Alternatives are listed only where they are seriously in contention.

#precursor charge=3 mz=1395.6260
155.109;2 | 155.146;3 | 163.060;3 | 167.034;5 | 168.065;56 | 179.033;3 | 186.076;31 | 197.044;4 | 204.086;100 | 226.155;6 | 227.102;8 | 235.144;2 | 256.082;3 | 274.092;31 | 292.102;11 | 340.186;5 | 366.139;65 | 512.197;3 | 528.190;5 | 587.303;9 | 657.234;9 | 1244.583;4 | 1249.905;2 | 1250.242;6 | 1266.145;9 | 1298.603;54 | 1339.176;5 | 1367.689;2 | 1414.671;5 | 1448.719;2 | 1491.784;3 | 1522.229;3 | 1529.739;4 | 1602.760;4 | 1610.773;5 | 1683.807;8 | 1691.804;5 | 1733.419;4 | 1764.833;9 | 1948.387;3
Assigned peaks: nothing assigned
Best candidate: none found
Neutral mass: 4183.856 Da

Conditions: Proteins were proteolysed with trypsin. Fragmentation method: HCD.